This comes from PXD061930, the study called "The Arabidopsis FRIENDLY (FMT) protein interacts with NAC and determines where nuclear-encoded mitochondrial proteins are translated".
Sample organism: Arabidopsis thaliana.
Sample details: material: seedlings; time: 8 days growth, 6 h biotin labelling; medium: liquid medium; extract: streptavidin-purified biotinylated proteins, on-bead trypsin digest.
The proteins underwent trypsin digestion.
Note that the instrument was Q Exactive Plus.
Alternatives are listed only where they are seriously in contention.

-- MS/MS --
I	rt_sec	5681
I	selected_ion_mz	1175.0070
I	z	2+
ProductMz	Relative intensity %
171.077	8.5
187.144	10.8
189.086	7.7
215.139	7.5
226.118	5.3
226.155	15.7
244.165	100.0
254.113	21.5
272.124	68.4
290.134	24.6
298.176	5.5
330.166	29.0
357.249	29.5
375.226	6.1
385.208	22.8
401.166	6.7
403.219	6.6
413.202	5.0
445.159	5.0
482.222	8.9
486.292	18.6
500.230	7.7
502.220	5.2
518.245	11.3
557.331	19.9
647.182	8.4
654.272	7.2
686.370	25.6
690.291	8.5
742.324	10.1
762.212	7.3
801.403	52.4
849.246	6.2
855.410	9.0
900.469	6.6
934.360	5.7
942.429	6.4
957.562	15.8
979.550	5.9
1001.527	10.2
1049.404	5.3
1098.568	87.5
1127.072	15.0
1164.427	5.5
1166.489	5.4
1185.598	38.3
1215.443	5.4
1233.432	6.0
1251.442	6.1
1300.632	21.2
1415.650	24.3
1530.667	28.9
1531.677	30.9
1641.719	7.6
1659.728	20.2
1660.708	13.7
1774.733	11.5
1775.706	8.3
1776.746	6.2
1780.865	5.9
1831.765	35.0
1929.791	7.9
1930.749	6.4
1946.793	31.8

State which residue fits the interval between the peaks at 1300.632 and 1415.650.
The distance between the peaks is 115.018, which fits the residue mass of aspartate (D), 115.027.

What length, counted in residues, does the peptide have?
The peptide is 22 residues long.

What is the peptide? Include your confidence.
STTLDGDEDDDSPTVDEAELPK
Posterior probability: 99%

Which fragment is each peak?
ion	m/z
b2-H2O	171.077
int TL-CO	187.144
b2	189.086
int TL	215.139
y2-H2O	226.155
y2	244.165
b3-H2O	272.124
b3	290.134
int PTV	298.176
int TLD	330.166
y3	357.249
a4	375.226
b4-H2O	385.208
int LDGD	401.166
b4	403.219
int PTVD	413.202
int DEAE	445.159
y4	486.292
b5-H2O	500.230
b5	518.245
y5	557.331
y6	686.370
b7	690.291
y7	801.403
y8	900.469
b9	934.360
y9	1001.527
b10	1049.404
y10	1098.568
b11	1164.427
precursor-NH3(2+)	1166.489
y11	1185.598
b12-H2O	1233.432
b12	1251.442
y12	1300.632
y13	1415.650
y14	1530.667
y14 isotope	1531.677
y15-H2O	1641.719
y15	1659.728
y16	1774.733
y17	1831.765
y18-NH3	1929.791
y18	1946.793

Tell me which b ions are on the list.
b2, b3, b4, b5, b7, b9, b10, b11 and b12.